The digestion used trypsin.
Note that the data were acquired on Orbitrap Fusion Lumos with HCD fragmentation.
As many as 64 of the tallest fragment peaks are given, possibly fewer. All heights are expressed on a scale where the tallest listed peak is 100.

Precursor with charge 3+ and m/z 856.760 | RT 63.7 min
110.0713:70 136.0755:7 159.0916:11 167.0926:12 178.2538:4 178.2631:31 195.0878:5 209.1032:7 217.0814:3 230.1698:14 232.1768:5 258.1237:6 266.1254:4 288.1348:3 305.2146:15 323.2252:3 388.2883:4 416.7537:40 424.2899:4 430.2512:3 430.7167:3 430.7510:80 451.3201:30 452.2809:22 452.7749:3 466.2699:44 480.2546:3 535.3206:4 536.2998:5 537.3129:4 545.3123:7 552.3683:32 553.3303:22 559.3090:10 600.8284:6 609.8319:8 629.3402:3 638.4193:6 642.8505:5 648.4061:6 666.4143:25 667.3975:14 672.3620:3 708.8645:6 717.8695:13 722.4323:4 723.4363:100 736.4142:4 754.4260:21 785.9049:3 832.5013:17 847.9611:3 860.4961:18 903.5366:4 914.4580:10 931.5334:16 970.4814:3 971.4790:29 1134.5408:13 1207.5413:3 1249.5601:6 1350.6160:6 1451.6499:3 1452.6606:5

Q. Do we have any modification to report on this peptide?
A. Yes, modified as follows: a TMTpro tag on the N-terminus, carbamidomethylation on C13 and a TMTpro tag on K17.

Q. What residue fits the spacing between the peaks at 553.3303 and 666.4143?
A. Delta = 113.0840; match: leucine or isoleucine (L/I) (residue mass 113.0841).

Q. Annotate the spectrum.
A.
m/z 451.3201: y1 +K[TMTpro]
m/z 552.3683: y2 +T
m/z 667.3975: y3 +D
m/z 754.4260: y4 +S
m/z 914.4580: y5 +C[Carbamidomethyl]
m/z 971.4790: y6 +G
m/z 1134.5408: y7 +Y
m/z 1249.5601: y8 +D
m/z 1350.6160: y9 +T
m/z 452.2809: b1 +[TMTpro]-F
m/z 553.3303: b2 +T
m/z 666.4143: b3 +I
m/z 723.4363: b4 +G
m/z 860.4961: b5 +H
m/z 430.7510: b5++
m/z 931.5334: b6 +A
m/z 466.2699: b6++
m/z 559.3090: b7++ +W
m/z 609.8319: b8++ +T
m/z 717.8695: b10++ +TD
m/z 736.4142: y4-H2O
m/z 535.3206: b2-H2O
m/z 648.4061: b3-H2O
m/z 600.8284: b8-H2O++
m/z 708.8645: b10-H2O++
m/z 424.2899: a1
m/z 638.4193: a3
m/z 832.5013: a5
m/z 903.5366: a6
m/z 167.0926: internal GH-CO
m/z 195.0878: internal GH
m/z 209.1032: internal HA
m/z 217.0814: internal TD
m/z 258.1237: internal AW
m/z 266.1254: internal GHA
m/z 288.1348: internal WT
m/z 110.0713: H immonium
m/z 136.0755: Y immonium
m/z 159.0916: W immonium
m/z 305.2146: intact tag

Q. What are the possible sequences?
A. [TMTpro]-FTIGHAWTTDYGC[Carbamidomethyl]SDTK[TMTpro] - very strong, 99%